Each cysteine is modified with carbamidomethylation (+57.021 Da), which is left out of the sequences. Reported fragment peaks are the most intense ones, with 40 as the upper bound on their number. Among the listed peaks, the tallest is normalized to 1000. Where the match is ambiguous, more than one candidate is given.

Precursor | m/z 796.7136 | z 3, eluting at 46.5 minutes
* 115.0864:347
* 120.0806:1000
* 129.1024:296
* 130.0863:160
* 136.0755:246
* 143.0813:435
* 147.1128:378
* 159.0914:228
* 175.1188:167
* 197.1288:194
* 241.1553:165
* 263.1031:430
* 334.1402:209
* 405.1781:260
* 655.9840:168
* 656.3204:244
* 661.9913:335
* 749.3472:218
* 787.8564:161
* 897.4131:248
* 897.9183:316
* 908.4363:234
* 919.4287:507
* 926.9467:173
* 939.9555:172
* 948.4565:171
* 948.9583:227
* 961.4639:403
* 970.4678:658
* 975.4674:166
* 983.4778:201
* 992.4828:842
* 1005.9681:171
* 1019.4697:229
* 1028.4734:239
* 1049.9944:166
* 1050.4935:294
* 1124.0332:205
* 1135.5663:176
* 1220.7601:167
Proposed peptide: AAFDPATNTLTLENATIATTADK + a calcium ion in place of two protons (+37.947 Da) (site open), tentative, 40%
Annotation: 120.08 (imm. F) | 992.48 (y19²⁺) | 143.08 (b2) | 147.11 (y1) | 115.09 (a2) | 129.10 (y1-H2O) | 1050.49 (y20²⁺ isotope) | 405.18 (b4) | 908.44 (y17²⁺) | 334.14 (internal AFD) | 983.48 (y19-H2O²⁺) | 1049.99 (y20²⁺) | 130.09 (y1-NH3)

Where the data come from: The origin of the sample is Prevotella intermedia ATCC 25611 = DSM 20706. Enzyme: trypsin. Note that the instrument was Orbitrap Fusion Lumos.